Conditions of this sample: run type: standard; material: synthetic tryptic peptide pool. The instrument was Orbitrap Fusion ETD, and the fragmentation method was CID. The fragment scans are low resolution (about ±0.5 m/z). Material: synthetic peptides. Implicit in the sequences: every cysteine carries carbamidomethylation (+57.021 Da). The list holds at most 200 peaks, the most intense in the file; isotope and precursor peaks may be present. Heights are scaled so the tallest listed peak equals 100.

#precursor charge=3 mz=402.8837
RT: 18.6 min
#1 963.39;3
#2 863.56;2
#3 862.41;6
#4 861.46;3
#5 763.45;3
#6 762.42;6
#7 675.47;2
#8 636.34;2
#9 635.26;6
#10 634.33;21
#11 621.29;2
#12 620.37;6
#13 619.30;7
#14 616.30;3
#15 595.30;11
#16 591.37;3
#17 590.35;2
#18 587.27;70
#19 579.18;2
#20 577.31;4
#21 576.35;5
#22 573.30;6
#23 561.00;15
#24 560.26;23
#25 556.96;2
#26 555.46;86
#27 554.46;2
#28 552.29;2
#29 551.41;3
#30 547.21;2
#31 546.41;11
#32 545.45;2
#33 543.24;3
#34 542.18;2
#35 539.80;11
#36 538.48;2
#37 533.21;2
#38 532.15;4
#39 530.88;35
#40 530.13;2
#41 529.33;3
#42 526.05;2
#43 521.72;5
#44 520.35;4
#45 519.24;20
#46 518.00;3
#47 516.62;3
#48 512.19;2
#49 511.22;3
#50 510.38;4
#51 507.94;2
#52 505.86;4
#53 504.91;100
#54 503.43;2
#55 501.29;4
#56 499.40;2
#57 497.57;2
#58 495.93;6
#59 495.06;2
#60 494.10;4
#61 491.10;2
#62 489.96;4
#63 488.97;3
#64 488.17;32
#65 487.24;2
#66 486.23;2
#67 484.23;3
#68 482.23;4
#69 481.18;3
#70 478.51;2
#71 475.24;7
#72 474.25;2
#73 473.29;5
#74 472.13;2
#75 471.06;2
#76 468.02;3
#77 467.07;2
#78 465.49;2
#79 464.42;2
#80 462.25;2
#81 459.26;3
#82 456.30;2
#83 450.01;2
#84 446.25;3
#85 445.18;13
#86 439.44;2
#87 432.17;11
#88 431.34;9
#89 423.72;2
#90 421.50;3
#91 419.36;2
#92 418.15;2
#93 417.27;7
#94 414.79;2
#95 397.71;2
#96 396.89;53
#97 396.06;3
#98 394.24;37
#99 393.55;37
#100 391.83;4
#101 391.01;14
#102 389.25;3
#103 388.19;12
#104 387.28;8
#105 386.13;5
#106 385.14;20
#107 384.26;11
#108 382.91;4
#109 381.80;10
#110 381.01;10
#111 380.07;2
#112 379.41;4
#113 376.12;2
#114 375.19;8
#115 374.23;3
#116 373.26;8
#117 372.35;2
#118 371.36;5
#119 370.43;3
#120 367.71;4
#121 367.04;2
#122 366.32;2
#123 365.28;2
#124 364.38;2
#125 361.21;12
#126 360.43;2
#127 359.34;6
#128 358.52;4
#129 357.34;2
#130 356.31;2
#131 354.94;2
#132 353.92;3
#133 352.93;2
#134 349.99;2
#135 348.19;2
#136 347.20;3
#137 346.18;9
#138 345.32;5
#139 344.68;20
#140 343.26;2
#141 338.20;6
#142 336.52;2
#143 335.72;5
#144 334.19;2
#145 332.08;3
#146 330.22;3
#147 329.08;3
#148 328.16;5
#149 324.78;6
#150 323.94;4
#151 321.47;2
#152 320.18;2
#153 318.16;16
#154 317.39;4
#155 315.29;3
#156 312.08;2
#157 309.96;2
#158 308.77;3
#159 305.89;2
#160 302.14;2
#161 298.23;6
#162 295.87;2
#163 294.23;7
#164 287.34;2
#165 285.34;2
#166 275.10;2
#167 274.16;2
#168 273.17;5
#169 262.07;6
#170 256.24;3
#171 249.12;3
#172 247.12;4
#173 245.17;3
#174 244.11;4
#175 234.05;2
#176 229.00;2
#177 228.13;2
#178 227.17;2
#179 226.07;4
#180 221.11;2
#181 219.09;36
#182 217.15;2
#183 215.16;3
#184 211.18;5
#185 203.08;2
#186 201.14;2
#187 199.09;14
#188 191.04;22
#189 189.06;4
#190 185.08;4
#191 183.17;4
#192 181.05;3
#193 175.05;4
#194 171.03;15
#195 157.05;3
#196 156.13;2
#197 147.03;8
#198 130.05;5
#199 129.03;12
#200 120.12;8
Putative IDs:
1. PTFVKDSAVDK - confident, 99%
Modified residues: none; Elemental formula: C54H87N13O18; Theoretical neutral mass: 1205.6292 Da; Error: +0.1 ppm; Share of listed intensity explained: 37%; Measured neutral mass: 1205.629 Da; Peptide ends: one end was not made by the enzyme; Stretches of unproven order: V9-D10
Fragment ions: 504.91 = y9^2 | 555.46 = y10^2 | 396.89 = prec-H2O^3 | 530.88 = b10^2 | 634.33 = y6 | 519.24 = y5 | 344.68 = b6^2 | 171.03 = a2 | 199.09 = b2 | 445.18 = b4 | 129.03 = y1-H2O | 388.19 = b7^2 | 361.21 = y3 | 546.41 = y10-H2O^2 | 432.17 = y4 | 381.80 = y7^2 | 346.18 = b3 | 431.34 = y8^2 | 147.03 = y1 | 120.12 = imm F | 762.42 = y7 | 573.30 = b5 | 635.26 = y6+i | 520.35 = y5+i | 446.25 = b4+i | 763.45 = y7+i | 861.46 = y8